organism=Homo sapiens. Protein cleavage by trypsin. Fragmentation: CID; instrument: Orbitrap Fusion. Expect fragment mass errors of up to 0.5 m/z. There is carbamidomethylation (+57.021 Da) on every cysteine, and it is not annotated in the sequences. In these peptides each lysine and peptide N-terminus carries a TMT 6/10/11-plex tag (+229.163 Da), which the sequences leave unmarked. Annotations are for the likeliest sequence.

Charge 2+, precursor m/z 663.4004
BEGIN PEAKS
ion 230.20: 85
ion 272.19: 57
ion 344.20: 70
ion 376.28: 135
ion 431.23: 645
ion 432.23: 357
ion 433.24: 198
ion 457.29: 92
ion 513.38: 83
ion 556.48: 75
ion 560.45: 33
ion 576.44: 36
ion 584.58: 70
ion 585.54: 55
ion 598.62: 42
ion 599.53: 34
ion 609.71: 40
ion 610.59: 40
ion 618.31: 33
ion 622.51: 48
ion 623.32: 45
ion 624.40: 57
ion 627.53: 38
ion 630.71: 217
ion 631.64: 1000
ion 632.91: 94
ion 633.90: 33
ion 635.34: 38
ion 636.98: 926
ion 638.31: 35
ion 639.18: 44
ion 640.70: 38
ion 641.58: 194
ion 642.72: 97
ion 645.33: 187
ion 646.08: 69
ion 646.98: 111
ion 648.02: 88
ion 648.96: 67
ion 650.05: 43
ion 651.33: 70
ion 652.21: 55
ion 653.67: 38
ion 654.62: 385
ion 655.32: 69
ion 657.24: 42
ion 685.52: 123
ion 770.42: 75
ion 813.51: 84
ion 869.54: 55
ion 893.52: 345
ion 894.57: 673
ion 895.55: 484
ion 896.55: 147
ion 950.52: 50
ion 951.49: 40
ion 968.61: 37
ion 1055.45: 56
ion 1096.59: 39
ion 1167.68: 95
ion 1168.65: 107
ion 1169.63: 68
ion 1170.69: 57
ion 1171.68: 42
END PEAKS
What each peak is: b1 at 344.20; y1 at 376.28; b2 at 457.29; y2 at 513.38; b3 at 556.48; y3-17 at 624.40; y3 at 641.58; y3 13C at 642.72; precursor-18^2 at 654.62; b4 at 685.52; y4 at 770.42; b5 at 813.51; y5 at 869.54; b6 at 950.52
Proposed peptides:
1) NLVEQHK [very likely, 90%]
Formula: C53[13C]8H102N14[15N]2O16; Calculated monoisotopic mass: 1324.7869 Da; Precursor mass error: -0.5 ppm; Intensity explained: 18%; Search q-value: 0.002; Source protein: Peroxisomal biogenesis factor 3 (PEX3, P56589); Location: 214-220; Order not shown by the fragments: none